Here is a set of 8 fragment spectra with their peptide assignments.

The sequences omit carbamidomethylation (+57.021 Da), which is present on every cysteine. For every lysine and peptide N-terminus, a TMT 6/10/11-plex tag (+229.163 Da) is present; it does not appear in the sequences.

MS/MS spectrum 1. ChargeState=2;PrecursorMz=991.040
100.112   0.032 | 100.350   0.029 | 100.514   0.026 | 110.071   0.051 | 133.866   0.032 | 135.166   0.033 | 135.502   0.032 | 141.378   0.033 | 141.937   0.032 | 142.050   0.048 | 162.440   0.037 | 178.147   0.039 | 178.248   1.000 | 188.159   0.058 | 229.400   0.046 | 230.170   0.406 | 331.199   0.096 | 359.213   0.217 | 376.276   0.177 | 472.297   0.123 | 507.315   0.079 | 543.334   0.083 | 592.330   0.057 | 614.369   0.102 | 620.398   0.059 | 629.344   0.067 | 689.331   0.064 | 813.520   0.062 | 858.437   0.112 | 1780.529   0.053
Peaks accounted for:
376.276 y1 +K
507.315 y2 +M
620.398 y3 +L
359.213 b1 +E
472.297 b2 +L
543.334 b3 +A
614.369 b4 +A
858.437 b6 +ED
230.170 intact tag
Proposed sequence: ELAAEDEQVFLMK [confident]
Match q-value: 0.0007

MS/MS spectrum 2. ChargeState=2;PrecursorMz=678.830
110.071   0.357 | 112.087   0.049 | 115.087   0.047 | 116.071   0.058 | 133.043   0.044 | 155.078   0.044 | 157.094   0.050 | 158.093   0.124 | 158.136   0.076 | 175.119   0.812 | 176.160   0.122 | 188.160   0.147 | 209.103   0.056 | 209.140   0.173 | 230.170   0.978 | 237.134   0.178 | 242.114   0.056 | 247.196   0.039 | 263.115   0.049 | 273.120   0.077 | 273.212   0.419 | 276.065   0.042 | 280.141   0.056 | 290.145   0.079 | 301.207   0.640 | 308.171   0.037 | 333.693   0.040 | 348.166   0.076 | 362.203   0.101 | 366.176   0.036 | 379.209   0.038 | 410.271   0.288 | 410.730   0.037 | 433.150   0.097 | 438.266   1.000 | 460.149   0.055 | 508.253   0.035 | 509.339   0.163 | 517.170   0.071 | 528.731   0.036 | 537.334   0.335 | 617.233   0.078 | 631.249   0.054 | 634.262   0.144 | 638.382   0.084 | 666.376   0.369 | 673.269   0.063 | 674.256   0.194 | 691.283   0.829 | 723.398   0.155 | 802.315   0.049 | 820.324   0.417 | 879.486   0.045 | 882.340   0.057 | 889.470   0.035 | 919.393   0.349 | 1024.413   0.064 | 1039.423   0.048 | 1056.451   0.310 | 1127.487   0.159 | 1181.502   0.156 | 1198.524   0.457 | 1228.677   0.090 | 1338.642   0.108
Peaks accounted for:
175.119 y1 +R
290.145 y2 +D
634.262 y5 +PSC
691.283 y6 +G
820.324 y7 +E
919.393 y8 +V
1056.451 y9 +H
528.731 y9(2+)
301.207 b1 +A
438.266 b2 +H
537.334 b3 +V
666.376 b4 +E
723.398 b5 +G
362.203 b5(2+)
410.730 b6(2+) +P
158.093 y1-NH3
273.120 y2-NH3
433.150 y3-NH3
617.233 y5-NH3
673.269 y6-H2O
674.256 y6-NH3
802.315 y7-H2O
1039.423 y9-NH3
889.470 b7-H2O
273.212 a1
410.271 a2
509.339 a3
638.382 a4
209.140 internal HV-CO
237.134 internal HV
242.114 internal GPS
276.065 internal CD
348.166 internal HVE-H2O
366.176 internal HVE
460.149 internal PSCD
110.071 immonium H
112.087 immonium R-NH3
133.043 immonium C(cam)
230.170 intact tag
Proposed sequence: AHVEGPSCDR [confident]
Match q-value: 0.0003

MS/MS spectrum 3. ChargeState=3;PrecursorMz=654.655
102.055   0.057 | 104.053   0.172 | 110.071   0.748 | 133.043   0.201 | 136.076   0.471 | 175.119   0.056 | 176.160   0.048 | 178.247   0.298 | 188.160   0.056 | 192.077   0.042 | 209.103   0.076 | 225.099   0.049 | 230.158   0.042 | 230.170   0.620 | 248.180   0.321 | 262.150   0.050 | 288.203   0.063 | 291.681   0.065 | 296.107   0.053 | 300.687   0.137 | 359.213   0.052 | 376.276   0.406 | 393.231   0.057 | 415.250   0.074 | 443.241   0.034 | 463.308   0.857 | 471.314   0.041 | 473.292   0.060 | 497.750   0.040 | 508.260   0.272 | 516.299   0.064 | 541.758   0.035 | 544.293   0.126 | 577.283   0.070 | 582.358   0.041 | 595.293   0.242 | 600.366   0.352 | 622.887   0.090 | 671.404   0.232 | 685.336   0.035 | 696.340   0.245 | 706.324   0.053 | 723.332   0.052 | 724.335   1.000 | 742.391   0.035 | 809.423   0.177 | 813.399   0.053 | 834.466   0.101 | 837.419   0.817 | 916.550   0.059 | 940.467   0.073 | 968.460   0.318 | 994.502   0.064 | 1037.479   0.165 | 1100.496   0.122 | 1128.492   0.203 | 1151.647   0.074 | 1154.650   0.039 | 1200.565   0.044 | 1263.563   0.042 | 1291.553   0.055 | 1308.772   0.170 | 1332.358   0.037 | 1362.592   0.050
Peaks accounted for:
376.276 y1 +K
463.308 y2 +S
600.366 y3 +H
300.687 y3(2+)
671.404 y4 +A
834.466 y5 +Y
994.502 y6 +C
497.750 y6(2+)
393.231 b1 +Y
508.260 b2 +D
595.293 b3 +S
724.335 b4 +E
837.419 b5 +L
968.460 b6 +M
1128.492 b7 +C
1291.553 b8 +Y
1362.592 b9 +A
582.358 y3-H2O
291.681 y3-H2O(2+)
577.283 b3-H2O
706.324 b4-H2O
696.340 a4
809.423 a5
940.467 a6
1100.496 a7
1263.563 a8
209.103 internal AH
225.099 internal HS
102.055 immonium E
104.053 immonium M
110.071 immonium H
133.043 immonium C(cam)
136.076 immonium Y
230.170 intact tag
Proposed sequence: YDSELMCYAHSK [confident]
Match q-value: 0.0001

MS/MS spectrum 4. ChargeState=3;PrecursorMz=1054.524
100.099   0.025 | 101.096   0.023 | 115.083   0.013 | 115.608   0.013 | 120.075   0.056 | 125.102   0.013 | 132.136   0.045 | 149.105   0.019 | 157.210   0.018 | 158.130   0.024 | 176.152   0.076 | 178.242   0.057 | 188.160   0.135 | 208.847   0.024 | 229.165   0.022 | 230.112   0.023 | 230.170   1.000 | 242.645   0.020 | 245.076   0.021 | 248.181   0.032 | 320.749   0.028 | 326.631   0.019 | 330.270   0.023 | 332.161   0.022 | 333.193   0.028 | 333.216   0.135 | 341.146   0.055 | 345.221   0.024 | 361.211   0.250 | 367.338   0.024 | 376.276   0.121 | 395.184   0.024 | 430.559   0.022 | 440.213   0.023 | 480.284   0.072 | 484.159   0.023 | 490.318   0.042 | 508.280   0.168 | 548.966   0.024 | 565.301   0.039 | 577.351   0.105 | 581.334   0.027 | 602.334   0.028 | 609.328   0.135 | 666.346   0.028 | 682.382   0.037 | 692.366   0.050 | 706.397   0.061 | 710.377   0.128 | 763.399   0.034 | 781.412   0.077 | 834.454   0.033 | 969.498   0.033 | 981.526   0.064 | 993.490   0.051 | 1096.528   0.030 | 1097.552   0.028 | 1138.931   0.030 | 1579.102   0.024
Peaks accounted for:
376.276 y1 +K
490.318 y2 +N
577.351 y3 +S
706.397 y4 +E
834.454 y5 +Q
981.526 y6 +F
361.211 b1 +M
508.280 b2 +F
609.328 b3 +T
710.377 b4 +T
781.412 b5 +A
993.490 b7 +PD
692.366 b4-H2O
763.399 b5-H2O
333.216 a1
480.284 a2
581.334 a3
682.382 a4
245.076 internal ED
341.146 internal PDQ
440.213 internal PDQV
602.334 internal DKE
230.170 intact tag
Proposed sequence: MFTTAPDQVDKEDEDFQESNK [confident]
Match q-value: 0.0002

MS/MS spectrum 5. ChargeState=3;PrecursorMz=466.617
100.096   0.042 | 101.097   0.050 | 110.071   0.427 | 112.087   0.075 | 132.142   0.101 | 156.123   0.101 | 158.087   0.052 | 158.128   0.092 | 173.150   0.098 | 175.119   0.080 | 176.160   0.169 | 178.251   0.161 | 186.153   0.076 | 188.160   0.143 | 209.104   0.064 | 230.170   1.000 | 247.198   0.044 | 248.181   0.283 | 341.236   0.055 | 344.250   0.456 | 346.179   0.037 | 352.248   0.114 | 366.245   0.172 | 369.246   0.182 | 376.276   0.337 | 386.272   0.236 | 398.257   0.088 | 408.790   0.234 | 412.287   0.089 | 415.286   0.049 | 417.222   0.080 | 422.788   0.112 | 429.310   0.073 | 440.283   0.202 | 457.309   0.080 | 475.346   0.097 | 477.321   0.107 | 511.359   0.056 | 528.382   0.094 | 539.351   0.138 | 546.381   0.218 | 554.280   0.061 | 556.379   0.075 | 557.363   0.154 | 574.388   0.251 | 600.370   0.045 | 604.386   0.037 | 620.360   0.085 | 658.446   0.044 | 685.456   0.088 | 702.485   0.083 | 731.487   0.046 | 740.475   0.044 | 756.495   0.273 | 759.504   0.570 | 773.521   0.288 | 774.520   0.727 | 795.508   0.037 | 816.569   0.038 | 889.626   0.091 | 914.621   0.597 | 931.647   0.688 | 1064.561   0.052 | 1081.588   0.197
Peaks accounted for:
175.119 y1 +R
346.179 y3 +NG
417.222 y4 +A
554.280 y5 +H
731.487 b3 +KGS
366.245 b3(2+)
422.788 b4(2+) +L
110.071 immonium H
112.087 immonium R-NH3
230.170 intact tag
Proposed sequence: KGSLHANGR [probable]
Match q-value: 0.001

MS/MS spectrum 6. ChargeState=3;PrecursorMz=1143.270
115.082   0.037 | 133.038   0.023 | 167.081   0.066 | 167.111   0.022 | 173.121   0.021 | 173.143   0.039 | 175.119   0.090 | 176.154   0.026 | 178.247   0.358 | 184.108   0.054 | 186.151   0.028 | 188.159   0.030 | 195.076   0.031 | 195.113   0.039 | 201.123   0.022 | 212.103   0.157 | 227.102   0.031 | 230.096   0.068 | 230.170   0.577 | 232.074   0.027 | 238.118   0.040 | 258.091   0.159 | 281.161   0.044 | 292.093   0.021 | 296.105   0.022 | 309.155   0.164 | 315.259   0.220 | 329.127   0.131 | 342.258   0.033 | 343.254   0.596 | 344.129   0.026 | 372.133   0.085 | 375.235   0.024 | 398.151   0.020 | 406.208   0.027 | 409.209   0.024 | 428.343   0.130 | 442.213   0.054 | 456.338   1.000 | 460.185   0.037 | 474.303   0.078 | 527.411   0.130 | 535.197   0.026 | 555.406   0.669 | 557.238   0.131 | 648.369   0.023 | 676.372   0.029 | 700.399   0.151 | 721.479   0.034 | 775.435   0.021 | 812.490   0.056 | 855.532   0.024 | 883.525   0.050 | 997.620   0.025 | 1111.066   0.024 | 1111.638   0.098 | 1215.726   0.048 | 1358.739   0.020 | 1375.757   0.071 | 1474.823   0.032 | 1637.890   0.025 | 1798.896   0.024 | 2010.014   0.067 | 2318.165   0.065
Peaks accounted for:
175.119 y1 +R
375.235 y3 +TV
474.303 y4 +V
700.399 y6 +PE
1215.726 y9 +ASK
1375.757 y10 +C
1474.823 y11 +V
1637.890 y12 +Y
343.254 b1 +L
456.338 b2 +L
555.406 b3 +V
812.490 b5 +PC
883.525 b6 +A
1111.638 b8 +LD
1358.739 y10-NH3
315.259 a1
428.343 a2
527.411 a3
855.532 a6
184.108 internal PN-CO
195.113 internal PP
201.123 internal VT
212.103 internal PN
227.102 internal PE
230.096 internal PC-CO
232.074 internal CA
258.091 internal PC
309.155 internal PPN
329.127 internal PCA
372.133 internal PNC
406.208 internal PPNP
442.213 internal PCAL
460.185 internal CALD
535.197 internal PNCY
557.238 internal PCALD
230.170 intact tag
Proposed sequence: LLVPCALDPPNPNCYVCASKPEVTVR [confident]
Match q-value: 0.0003

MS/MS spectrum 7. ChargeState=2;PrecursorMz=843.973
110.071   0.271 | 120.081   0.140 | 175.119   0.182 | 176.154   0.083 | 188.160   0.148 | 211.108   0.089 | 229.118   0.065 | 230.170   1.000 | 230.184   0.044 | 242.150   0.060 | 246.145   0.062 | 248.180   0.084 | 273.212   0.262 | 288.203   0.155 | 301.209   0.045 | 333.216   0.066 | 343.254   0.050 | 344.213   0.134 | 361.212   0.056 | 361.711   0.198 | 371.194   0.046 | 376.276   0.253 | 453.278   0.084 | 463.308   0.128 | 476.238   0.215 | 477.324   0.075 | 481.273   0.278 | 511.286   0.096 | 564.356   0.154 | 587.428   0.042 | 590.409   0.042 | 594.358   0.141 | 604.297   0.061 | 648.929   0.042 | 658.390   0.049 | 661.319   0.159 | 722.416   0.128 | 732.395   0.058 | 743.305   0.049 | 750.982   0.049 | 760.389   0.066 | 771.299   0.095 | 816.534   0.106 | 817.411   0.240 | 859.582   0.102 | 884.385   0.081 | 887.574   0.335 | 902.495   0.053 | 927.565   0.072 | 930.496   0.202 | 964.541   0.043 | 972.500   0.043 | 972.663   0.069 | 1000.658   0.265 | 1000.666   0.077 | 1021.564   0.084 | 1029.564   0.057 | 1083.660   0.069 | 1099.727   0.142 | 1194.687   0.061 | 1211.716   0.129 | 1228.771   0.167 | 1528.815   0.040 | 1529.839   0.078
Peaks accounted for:
175.119 y1 +R
288.203 y2 +L
658.390 y5 +LQE
927.565 y8 +GLV
1083.660 y10 +GV
1211.716 y11 +Q
361.212 b1 +M
476.238 b2 +D
604.297 b3 +Q
661.319 b4 +G
760.389 b5 +V
817.411 b6 +G
930.496 b7 +L
1029.564 b8 +V
1194.687 y11-NH3
333.216 a1
732.395 a5
902.495 a7
371.194 internal LQE
230.170 intact tag
Proposed sequence: MDQGVGLVLQELR [confident]
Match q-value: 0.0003

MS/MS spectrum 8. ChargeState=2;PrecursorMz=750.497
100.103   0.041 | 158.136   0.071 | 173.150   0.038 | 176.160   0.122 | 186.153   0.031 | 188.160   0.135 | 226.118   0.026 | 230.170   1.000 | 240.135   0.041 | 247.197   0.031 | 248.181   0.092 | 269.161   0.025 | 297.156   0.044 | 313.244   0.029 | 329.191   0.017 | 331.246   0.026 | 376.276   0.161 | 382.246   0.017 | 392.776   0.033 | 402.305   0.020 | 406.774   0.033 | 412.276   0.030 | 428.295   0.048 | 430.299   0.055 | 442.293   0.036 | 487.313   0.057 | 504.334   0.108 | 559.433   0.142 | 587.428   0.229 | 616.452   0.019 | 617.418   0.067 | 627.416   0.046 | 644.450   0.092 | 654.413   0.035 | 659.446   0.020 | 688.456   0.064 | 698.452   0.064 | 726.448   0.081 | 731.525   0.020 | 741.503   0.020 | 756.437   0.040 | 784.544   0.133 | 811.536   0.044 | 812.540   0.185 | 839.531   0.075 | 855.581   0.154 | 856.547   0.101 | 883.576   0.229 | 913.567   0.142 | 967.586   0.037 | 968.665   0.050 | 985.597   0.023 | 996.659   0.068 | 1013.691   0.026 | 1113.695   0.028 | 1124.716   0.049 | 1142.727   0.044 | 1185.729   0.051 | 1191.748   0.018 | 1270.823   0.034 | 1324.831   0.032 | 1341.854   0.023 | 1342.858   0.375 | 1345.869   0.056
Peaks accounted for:
376.276 y1 +K
504.334 y2 +Q
617.418 y3 +I
688.456 y4 +A
856.547 y6 +PA
913.567 y7 +G
587.428 b1 +K
644.450 b2 +G
741.503 b3 +P
812.540 b4 +A
406.774 b4(2+)
883.576 b5 +A
442.293 b5(2+)
996.659 b6 +I
1124.716 b7 +Q
559.433 a1
616.452 a2
784.544 a4
855.581 a5
968.665 a6
226.118 internal GPA
240.135 internal PAA
297.156 internal GPAA
230.170 intact tag
Proposed sequence: KGPAAIQK [confident]
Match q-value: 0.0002

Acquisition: This one is from Homo sapiens. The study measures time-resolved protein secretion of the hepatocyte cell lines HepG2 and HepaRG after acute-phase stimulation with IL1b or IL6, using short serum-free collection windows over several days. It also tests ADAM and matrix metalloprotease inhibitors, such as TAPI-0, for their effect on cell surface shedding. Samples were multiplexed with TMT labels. The protease used was trypsin. Note that the instrument was Q Exactive.